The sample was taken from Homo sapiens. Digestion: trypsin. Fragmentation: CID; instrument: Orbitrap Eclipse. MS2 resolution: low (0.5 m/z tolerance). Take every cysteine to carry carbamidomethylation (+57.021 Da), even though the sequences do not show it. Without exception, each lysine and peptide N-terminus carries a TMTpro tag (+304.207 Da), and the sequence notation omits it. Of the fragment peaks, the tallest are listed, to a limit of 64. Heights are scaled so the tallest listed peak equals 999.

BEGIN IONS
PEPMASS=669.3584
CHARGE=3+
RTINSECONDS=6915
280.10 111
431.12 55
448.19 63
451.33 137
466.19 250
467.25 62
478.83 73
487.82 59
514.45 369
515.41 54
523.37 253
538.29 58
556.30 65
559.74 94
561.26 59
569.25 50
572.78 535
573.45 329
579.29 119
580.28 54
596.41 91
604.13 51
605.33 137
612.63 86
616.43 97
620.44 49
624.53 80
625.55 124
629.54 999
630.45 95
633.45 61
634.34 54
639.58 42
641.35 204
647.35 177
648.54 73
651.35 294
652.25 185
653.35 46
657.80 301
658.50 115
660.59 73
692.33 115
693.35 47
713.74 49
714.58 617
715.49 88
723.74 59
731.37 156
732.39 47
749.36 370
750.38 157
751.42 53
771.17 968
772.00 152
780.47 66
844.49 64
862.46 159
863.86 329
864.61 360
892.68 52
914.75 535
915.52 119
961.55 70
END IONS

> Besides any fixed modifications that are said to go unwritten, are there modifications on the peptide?
The answer is no.

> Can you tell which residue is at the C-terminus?
That is cysteine (C).

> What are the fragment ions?
280.10 (y2 +TC) | 466.19 (y3 +W) | 579.29 (y4 +L) | 692.33 (y5 +L) | 749.36 (y6 +G) | 862.46 (y7 +I) | 961.55 (y8 +V) | 647.35 (b3 +NDL) | 523.37 (b7^2) | 572.78 (b8^2 +V) | 629.54 (b9^2 +I) | 657.80 (b10^2 +G) | 714.58 (b11^2 +L) | 771.17 (b12^2 +L) | 863.86 (b13^2 +W) | 914.75 (b14^2 +T) | 448.19 (y3-18) | 561.26 (y4-18) | 731.37 (y6-18) | 844.49 (y7-18) | 514.45 (b7-18^2) | 467.25 (y3 isotope) | 580.28 (y4 isotope) | 648.54 (b3 isotope) | 693.35 (y5 isotope) | 732.39 (y6-18 isotope) | 750.38 (y6 isotope)

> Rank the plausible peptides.
NDLPETAVIGLLWTC
Reliability: 99%
Next best: n/a

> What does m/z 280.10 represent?
Identity of m/z 280.10: y2 - the last 2 residues (TC), charge 1+.